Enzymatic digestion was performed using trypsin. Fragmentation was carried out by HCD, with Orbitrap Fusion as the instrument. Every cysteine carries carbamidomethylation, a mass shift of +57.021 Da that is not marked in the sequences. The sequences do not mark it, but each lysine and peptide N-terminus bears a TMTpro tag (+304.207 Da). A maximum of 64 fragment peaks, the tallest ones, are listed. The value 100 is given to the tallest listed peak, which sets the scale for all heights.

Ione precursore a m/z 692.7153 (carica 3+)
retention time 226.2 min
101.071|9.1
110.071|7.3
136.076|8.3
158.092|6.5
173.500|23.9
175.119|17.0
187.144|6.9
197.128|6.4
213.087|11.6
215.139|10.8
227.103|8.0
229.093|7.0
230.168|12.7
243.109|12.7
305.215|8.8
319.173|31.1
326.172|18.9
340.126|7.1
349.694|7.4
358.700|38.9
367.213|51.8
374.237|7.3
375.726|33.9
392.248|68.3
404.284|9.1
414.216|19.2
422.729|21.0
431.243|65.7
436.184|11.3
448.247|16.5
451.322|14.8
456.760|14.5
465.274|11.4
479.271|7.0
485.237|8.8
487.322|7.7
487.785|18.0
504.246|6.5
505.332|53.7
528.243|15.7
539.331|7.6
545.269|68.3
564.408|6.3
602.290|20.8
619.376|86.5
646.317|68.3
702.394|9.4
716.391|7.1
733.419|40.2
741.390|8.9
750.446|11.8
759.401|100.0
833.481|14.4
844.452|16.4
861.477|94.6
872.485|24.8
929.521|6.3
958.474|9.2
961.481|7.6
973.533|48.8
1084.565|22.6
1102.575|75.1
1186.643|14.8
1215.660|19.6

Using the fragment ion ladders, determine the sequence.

The neutral mass is 2075.124 Da for the 3+ precursor at m/z 692.7153.

Here is the y series, read from the C-terminus and starting from water plus a proton (19.018):
y1 175.119: +156.101 = R
y3 319.173: +144.054 = possibly G + S (order not shown)
y5 545.269: +226.096 = possibly E + P (order not shown)
y6 646.317: +101.048 = T
y7 759.401: +113.084 = L/I
y8 872.485: +113.084 = L/I
y9 973.533: +101.048 = T
y10 1102.575: +129.042 = E
y11 1215.660: +113.085 = L/I
Beyond the last y ion, up to the whole peptide (MH+): 860.47 = a gap (residues unknown)

The b series goes from the N-terminus, and its starting value is a proton (1.007):
b1 392.248: +391.241 = S with the terminal +304.21
b2 505.332: +113.084 = L/I
b3 619.376: +114.044 = N
b4 733.419: +114.043 = N
b5 861.477: +128.058 = Q

Putting the steps together: SLNNQLETLLT[226.096][144.054]R. This is not a full sequence. Leu and Ile weigh the same, so both are written L.

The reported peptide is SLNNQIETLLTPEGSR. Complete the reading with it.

226.096: PE, 226.095 by calculation
144.054: GS, 144.053 by calculation
The whole peptide comes to 2075.118 Da, against 2075.124 measured.

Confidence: 99%
Assignments:
y1+ +R	175.119
y3+ +GS	319.173
y5+ +PE	545.269
y6+ +T	646.317
y7+ +L	759.401
y8+ +L	872.485
y9+ +T	973.533
y10+ +E	1102.575
y11+ +I	1215.660
b1+ +S	392.248
b2+ +L	505.332
b3+ +N	619.376
b4+ +N	733.419
b5+ +Q	861.477
y1-NH3+	158.092
y5-NH3+	528.243
y7-H2O+	741.390
y10-H2O+	1084.565
b2-H2O+	487.322
b4-NH3+	716.391
b5-NH3+	844.452
b8-H2O+	1186.643
a5+	833.481
internal-TL-CO	187.144
internal-TL-H2O	197.128
internal-TL	215.139
internal-PE	227.103
internal-NN	229.093
internal-NQ	243.109
internal-NQIE	485.237
immonium Q	101.071
tag ion	305.215